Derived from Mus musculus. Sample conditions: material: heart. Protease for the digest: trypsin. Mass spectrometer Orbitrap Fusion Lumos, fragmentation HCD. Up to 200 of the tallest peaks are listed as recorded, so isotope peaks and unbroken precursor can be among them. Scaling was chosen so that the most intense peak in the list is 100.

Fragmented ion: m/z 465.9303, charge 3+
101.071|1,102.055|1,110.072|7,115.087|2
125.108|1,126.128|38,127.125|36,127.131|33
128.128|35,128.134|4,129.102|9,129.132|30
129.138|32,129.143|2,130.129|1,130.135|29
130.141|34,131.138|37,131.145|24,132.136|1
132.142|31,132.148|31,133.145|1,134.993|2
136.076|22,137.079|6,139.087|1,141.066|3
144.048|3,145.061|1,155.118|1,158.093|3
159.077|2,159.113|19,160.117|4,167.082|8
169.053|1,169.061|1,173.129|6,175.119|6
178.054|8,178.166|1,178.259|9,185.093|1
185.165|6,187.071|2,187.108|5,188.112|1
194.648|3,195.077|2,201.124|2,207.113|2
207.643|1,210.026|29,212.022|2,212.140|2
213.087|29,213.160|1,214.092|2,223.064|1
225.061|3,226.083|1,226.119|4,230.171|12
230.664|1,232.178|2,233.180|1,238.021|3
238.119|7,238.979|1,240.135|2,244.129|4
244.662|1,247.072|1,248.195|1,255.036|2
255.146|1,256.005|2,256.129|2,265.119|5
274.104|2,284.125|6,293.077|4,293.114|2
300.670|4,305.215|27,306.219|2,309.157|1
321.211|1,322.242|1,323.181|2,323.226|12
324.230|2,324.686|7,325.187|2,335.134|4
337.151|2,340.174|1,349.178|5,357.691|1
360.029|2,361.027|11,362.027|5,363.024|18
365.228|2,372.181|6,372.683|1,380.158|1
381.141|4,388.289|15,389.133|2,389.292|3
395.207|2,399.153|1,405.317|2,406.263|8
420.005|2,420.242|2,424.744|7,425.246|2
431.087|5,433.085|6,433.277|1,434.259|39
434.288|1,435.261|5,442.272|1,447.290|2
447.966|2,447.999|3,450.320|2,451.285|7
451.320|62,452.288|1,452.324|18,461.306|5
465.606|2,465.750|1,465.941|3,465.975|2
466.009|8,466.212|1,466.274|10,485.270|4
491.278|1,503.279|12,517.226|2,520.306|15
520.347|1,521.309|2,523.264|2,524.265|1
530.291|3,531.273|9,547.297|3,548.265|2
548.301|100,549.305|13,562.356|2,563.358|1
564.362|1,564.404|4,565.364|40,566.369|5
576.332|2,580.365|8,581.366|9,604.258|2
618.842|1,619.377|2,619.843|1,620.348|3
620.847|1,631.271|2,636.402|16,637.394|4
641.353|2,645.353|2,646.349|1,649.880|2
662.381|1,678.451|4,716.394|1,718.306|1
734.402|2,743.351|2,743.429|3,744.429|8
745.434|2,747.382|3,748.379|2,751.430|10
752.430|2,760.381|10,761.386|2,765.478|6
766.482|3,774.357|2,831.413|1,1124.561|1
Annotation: 451.320 y1 +K(tmtpro) | 565.364 y2 +N | 636.402 y3 +A | 751.430 y4 +N(deam) | 424.744 y5++ +P | 434.259 b1 +(tmtpro)-E | 548.301 b2 +N | 645.353 b3 +P | 760.381 b4 +N(deam) | 831.413 b5 +A | 619.377 y3-NH3 | 734.402 y4-NH3 | 530.291 b2-H2O | 531.273 b2-NH3 | 743.351 b4-NH3 | 406.263 a1 | 520.306 a2 | 159.077 internal N(deam)A-CO | 185.093 internal PN(deam)-CO | 187.071 internal N(deam)A | 213.087 internal PN(deam) | 284.125 internal PN(deam)A | 102.055 imm(E) | 305.215 cleaved tag | 126.128 reporter ion | 127.125 reporter ion | 127.131 reporter ion | 128.128 reporter ion | 128.134 reporter ion | 129.132 reporter ion | 129.138 reporter ion | 129.143 reporter ion | 130.129 reporter ion | 130.135 reporter ion | 130.141 reporter ion | 131.138 reporter ion | 131.145 reporter ion | 132.136 reporter ion | 132.142 reporter ion | 132.148 reporter ion | 133.145 reporter ion | 214.092 internal PN(deam) 13C | 306.219 cleaved tag 13C | 425.246 y5++ 13C | 435.261 b1 13C | 452.324 y1 13C | 521.309 a2 13C | 549.305 b2 13C | 566.369 y2 13C | 752.430 y4 13C | 761.386 b4 13C
Peptide call: (tmtpro)-ENPN(deam)ANK(tmtpro) (prob. 99%)
Mods: a TMTpro tag on the N-terminus, deamidation on N4 and a TMTpro tag on K7
Precursor mass error: +2.8 ppm
Backbone bonds with an ion: 6 of 6
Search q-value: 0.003
Protein match: Myosin-6 (Myh6, Q02566)
Protein's organism: Mus musculus
Neutral mass: 1394.769 Da
Order not shown by the fragments: none